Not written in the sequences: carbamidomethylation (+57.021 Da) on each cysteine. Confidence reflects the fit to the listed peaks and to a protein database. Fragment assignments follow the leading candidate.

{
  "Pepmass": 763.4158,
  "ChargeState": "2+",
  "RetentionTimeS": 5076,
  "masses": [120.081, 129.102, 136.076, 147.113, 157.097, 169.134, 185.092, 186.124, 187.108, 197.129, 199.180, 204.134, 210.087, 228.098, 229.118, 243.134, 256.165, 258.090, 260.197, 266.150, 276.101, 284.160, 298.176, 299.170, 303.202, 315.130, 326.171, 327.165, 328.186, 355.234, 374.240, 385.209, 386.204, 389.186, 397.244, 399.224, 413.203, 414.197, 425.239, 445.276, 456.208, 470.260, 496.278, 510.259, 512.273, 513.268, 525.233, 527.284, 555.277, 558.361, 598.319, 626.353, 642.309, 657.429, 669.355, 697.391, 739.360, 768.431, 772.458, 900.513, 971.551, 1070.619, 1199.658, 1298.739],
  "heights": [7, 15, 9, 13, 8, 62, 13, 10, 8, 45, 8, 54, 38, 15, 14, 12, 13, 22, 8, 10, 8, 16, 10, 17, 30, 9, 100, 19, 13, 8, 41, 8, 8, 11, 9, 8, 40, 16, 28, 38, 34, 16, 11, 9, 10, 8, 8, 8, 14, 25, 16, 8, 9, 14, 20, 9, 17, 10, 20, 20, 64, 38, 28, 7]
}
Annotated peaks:
y1 +K: 147.113
y2 +G: 204.134
y3 +V: 303.202
y4 +A: 374.240
y5 +A: 445.276
y6 +L: 558.361
y7 +V: 657.429
y8 +D: 772.458
y9 +Q: 900.513
y10 +A: 971.551
y11 +V: 1070.619
y12 +E: 1199.658
y13 +V: 1298.739
b2 +[Carbamyl]-SP: 228.098
b3 +V: 327.165
b4 +E: 456.208
b5 +V: 555.277
y1-18: 129.102
y2-18: 186.124
y2-17: 187.108
b2-18: 210.087
a3: 299.170
a5: 527.284
int VG: 157.097
int PV-28: 169.134
int PV: 197.129
int VE: 229.118
int LAA: 256.165
int AQD: 315.130
int PVE: 326.171
int VEV: 328.186
int VLAA: 355.234
int VEVA: 399.224
int VAQD: 414.197
int PVEV: 425.239
int PVEVA: 496.278
What it could be:
- [Carbamyl]-SPVEVAQDVLAAVGK, 0.99
Modifications: carbamylation on the N-terminus | Calculated mass: 1524.8148 Da | Precursor mass error: +1.5 ppm | Intensity explained: 73% | Bond coverage: 13 of 14 | Protein: Dehydrogenase/reductase SDR family member 7B (DHRS7B, Q6IAN0) | Taxon: Homo sapiens | Stretches of unproven order: S1-P2

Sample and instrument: Sample species: Homo sapiens. Recorded for this sample: clinical group: histologically normal; time: adult; material: monocytes; extract: basic reversed-phase peptide fractionation; method: basic reversed-phase fractionation, LTQ Orbitrap Elite; fraction: 04. Digestion enzyme: trypsin. Note that fragmentation was by HCD.